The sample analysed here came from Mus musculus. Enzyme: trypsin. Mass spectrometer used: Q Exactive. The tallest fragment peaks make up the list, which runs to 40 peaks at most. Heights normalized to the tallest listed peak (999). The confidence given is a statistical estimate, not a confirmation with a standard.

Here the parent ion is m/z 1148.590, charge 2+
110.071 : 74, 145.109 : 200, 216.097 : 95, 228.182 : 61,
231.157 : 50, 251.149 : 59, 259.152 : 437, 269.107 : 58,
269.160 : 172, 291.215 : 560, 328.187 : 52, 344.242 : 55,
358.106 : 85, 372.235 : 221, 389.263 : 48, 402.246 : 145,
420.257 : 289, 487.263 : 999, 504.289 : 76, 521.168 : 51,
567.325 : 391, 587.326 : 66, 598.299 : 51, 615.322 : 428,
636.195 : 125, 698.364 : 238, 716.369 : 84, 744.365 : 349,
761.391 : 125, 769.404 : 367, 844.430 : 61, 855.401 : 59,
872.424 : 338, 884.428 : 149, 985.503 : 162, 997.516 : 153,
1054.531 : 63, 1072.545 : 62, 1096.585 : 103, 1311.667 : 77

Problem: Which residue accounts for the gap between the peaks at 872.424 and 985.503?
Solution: Gap 113.079: leucine or isoleucine (L/I), residue mass 113.084.

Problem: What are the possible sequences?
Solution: (itraq4)-NLDQEQLSQVLDAMFEK(itraq4)
Confidence: 0.99

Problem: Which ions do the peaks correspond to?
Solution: y1 (291.215) | y2 (420.257) | y3 (567.325) | y4 (698.364) | y5 (769.404) | y6 (884.428) | y7 (997.516) | y8 (1096.585) | y10 (1311.667) | b1 (259.152) | b2 (372.235) | b3 (487.263) | b4 (615.322) | b5 (744.365) | b6 (872.424) | b7 (985.503) | b8 (1072.545) | y2-H2O (402.246) | b4-NH3 (598.299) | b6-NH3 (855.401) | b8-H2O (1054.531) | a1 (231.157) | a2 (344.242) | a4 (587.326) | a5 (716.369) | a6 (844.430) | int. SQ (216.097) | int. VLD (328.187) | intact tag (145.109)

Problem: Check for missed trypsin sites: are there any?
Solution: No, none.

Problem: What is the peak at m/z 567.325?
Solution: That's y3 at m/z 567.325, in other words the last 3 residues (FEK), charge 1+.